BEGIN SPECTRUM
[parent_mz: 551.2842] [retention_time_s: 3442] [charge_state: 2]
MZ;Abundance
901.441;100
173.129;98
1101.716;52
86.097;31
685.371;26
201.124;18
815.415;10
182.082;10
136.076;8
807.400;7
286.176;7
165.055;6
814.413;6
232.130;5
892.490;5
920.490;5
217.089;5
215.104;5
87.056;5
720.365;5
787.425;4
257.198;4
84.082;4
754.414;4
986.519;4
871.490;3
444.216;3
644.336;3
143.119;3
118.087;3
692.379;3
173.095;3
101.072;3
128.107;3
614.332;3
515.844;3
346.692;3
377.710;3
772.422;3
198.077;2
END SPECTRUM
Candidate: SISEARYLY
ID confidence: 99%
Modifications: none; Elemental formula: C50H76N12O16; Calculated monoisotopic mass: 1100.5502 Da; Intensity explained: 67%; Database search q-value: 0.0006; From protein: Glutamate--cysteine ligase catalytic subunit (GCLC, P48506); Species: Homo sapiens; Neutral mass: 1100.554 Da; Residues the ladder does not order: S1-I2
Assignments:
86.097 L/I immonium
136.076 Y immonium
173.129 a2
182.082 y1
201.124 b2
614.332 y4
644.336 b6
685.371 y5
807.400 b7
814.413 y6
892.490 a8
901.441 y7
920.490 b8

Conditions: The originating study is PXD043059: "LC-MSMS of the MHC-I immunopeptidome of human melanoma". Sampled organism(s): Homo sapiens. Tissue or cell lysis in CHAPS buffer, MHC I immunoprecipitation with W6/32 antibody beads, acid elution, C18 stage-tip peptide isolation; nanoLC-MS/MS on Orbitrap (Q Exactive HF / HF-X), positive mode, data-dependent acquisition. Sample conditions: extract: MHC class I immunoprecipitated peptides. Keep in mind that nobody digested this sample with a protease before measuring it.